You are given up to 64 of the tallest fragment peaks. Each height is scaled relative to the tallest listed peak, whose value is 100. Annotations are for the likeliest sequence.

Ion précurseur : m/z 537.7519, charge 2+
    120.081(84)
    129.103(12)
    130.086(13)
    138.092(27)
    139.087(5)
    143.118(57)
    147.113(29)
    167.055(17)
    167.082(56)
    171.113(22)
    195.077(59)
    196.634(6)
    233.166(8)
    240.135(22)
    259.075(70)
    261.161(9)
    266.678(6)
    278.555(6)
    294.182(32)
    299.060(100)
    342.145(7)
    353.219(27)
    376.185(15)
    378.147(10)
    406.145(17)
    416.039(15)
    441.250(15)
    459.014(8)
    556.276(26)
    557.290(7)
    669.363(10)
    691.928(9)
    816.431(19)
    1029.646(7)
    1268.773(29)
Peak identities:
- immonium F, 120.081
- y1-H2O, 129.103
- y1-NH3, 130.086
- y1, 147.113
- b2-CH4SO, 195.077
- b2, 259.075
- y2, 294.182
- b3-CH4SO, 342.145
- int(FLD), 376.185
- a3, 378.147
- b3, 406.145
- y3, 441.250
- y4, 556.276
- y5, 669.363
- y6, 816.431
Ranking: {"(pyro)-QM(ox)FLDFFK": 0.99}
Elemental formula: C53H71N9O13S | Calculated mass: 1073.4892 Da | Precursor mass error: +0.0 ppm | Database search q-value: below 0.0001 | Taxon: Bacillus subtilis

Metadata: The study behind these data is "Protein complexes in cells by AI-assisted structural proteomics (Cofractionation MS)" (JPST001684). The sample derives from Bacillus subtilis subsp. subtilis str. 168. Recorded for this sample: strain: 168. Enzymatic digestion was performed using trypsin. The instrument in this experiment was Q Exactive.